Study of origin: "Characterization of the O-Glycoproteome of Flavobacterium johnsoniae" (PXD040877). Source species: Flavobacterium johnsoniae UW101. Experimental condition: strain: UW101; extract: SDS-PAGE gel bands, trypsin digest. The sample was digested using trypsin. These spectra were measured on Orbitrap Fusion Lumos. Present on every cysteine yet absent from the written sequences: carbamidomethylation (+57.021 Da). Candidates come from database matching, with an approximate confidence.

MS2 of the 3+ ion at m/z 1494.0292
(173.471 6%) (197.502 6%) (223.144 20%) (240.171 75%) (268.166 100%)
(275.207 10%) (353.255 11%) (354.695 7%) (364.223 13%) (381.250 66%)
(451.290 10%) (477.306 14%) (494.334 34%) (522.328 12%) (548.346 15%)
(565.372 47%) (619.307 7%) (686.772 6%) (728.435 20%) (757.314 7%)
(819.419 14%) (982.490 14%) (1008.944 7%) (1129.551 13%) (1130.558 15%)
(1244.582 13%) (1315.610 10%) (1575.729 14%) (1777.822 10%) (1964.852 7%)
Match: [+26.0157]-QILIAYITGATNGWDHNYDALTMDSNPYADFYSINDDKK (confidence 0.40)
Neutral mass: 4479.066 Da
Fragment matches: {"a2": 240.171, "b2": 268.166, "y2": 275.207, "a3": 353.255, "b3-17": 364.223, "b3": 381.250, "b4-17": 477.306, "b4": 494.334, "b5-17": 548.346, "b5": 565.372, "y5": 619.307, "b6": 728.435, "y7": 819.419, "y8": 982.490, "y9": 1129.551, "y9 M+1": 1130.558, "y10": 1244.582, "y11": 1315.610, "y13": 1575.729}